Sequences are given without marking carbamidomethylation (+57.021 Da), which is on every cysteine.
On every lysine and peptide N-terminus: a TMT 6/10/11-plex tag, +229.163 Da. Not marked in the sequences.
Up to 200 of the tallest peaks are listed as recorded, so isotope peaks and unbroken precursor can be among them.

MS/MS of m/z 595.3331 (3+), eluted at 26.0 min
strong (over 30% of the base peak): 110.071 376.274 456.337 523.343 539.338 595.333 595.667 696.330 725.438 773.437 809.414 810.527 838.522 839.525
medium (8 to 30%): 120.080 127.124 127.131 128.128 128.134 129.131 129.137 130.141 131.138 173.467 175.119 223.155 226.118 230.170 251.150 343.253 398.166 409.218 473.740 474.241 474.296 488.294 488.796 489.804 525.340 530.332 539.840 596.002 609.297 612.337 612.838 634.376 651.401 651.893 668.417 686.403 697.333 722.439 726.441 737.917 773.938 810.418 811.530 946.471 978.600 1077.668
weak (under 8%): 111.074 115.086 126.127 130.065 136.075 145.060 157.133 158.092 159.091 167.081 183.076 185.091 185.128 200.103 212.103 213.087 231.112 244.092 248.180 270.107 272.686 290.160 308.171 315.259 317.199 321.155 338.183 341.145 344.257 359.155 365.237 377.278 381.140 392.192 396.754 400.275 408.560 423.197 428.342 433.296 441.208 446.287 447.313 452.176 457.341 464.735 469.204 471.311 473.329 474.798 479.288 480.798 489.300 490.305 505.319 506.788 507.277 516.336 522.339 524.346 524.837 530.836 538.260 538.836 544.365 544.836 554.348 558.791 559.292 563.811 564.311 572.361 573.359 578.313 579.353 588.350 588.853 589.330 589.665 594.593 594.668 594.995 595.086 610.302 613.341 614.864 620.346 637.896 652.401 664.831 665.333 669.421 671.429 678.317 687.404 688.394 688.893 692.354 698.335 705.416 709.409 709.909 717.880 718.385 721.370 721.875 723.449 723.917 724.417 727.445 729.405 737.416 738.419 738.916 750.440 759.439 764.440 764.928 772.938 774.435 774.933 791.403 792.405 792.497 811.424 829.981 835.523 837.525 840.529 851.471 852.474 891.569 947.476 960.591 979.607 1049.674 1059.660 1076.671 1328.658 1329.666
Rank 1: LLPDGLHLSAEAYR
Estimated probability: 99%
Formula: C78[13C]4H131N20[15N]O23
Calculated mass: 1782.9831 Da
Error: -3.2 ppm
Explained intensity: 59%
Bonds covered: 12 of 13
Taxon: Chaetomium thermophilum
Observed mass: 1782.977 Da
Stretches of unproven order: P3-D4
Assigned peaks: 175.12 y1; 338.18 y2; 409.22 y3; 538.26 y4; 609.30 y5; 696.33 y6; 809.41 y7; 946.47 y8; 473.74 y8^2; 558.79 y10^2; 1328.66 y12; 664.83 y12^2; 721.37 y13^2; 343.25 b1; 456.34 b2; 668.42 b4; 725.44 b5; 838.52 b6; 488.29 b7^2; 544.84 b8^2; 588.35 b9^2; 688.39 b11^2; 158.09 y1-17; 321.16 y2-17; 392.19 y3-17; 678.32 y6-18; 791.40 y7-18; 464.74 y8-18^2; 479.29 b7-18^2; 614.86 b10-18^2; 315.26 a1; 428.34 a2; 810.53 a6; 589.33 parent-18^3; 595.33 parent^3; 185.09 PD-28 internal; 213.09 PD internal; 223.16 LH-28 internal; 251.15 LH internal; 270.11 PDG internal; 308.17 GLH internal; 359.16 SAEA internal; 423.20 DGLH internal; 110.07 imm. H; 136.08 imm. Y; 230.17 tag ion; 126.13 tag reporter; 127.12 tag reporter; 127.13 tag reporter; 128.13 tag reporter; 128.13 tag reporter; 129.13 tag reporter; 129.14 tag reporter; 130.14 tag reporter; 131.14 tag reporter; 111.07 imm. H+i; 344.26 b1+i; 457.34 b2+i; 474.24 y8^2+i; 488.80 b7^2+i; 489.30 b7^2+2i; 559.29 y10^2+i; 588.85 b9^2+i; 589.67 parent-18^3+i; 595.67 parent^3+i; 596.00 parent^3+2i; 610.30 y5+i; 665.33 y12^2+i; 669.42 b4+i; 688.89 b11^2+i; 697.33 y6+i; 698.34 y6+2i; 721.88 y13^2+i; 726.44 b5+i; 727.45 b5+2i; 792.41 y7-18+i; 810.42 y7+i; 811.42 y7+2i; 811.53 a6+i; 839.53 b6+i; 840.53 b6+2i; 947.48 y8+i; 1329.67 y12+i

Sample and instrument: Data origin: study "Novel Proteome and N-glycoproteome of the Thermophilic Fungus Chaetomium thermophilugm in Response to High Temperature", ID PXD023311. The sample comes from Thermochaetoides thermophila. Sample conditions: strain: CGMCC 3.17990; material: mycelium; medium: CCM medium; time: 3 days growth; temperature: 30, 50 and 55 °C mixed in one TMT set; fraction: 8. Cleavage enzyme: trypsin. Fragmentation was carried out by HCD, with Q Exactive Plus as the instrument.